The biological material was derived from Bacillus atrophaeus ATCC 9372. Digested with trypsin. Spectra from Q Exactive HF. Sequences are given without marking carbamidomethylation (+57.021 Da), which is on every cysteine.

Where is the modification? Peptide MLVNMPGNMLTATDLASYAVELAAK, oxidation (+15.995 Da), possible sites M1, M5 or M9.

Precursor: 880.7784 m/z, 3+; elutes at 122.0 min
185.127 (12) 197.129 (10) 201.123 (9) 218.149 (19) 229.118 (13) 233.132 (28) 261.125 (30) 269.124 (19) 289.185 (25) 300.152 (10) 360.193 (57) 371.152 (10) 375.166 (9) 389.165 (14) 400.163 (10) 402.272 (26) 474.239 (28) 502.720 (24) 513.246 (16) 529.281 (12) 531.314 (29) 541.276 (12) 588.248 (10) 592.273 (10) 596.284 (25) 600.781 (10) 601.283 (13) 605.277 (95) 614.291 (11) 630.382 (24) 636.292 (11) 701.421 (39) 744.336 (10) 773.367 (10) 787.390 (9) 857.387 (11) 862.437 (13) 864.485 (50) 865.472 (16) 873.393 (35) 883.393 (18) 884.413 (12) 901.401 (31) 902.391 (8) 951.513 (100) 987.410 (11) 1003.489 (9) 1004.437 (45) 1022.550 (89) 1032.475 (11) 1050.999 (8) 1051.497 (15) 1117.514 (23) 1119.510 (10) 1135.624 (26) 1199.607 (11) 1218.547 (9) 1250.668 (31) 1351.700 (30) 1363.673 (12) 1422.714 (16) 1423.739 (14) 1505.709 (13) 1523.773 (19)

Answer: M1 (M[Oxidation]LVNMPGNMLTATDLASYAVELAAK). Fits M1, not M5: b2 at 261.125, b3 at 360.193 and b4 at 474.239. M1 fits b3 at 360.193, b5 at 605.277 and b8 at 873.393; the alternative, M9, fails to.

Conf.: very high, 99%
Peak annotations:
| m/z | ion |
|---|---|
| 185.127 | int(LA) |
| 197.129 | b2-CH4SO |
| 201.123 | y2-NH3 |
| 218.149 | y2 |
| 229.118 | int(DL) |
| 233.132 | a2 |
| 261.125 | b2 |
| 269.124 | int(PGN) |
| 289.185 | y3 |
| 360.193 | b3 |
| 389.165 | int(TATD) |
| 400.163 | int(NMPG) |
| 402.272 | y4 |
| 474.239 | b4 |
| 513.246 | int(PGNML) |
| 531.314 | y5 |
| 541.276 | b5-CH4SO |
| 588.248 | b5-NH3 |
| 605.277 | b5 |
| 630.382 | y6 |
| 701.421 | y7 |
| 864.485 | y8 |
| 873.393 | b8 |
| 951.513 | y9 |
| 987.410 | b9-NH3 |
| 1004.437 | b9 |
| 1022.550 | y10 |
| 1117.514 | b10 |
| 1135.624 | y11 |
| 1218.547 | b11 |
| 1250.668 | y12 |
| 1351.700 | y13 |
| 1505.709 | b14 |
| 1523.773 | y15 |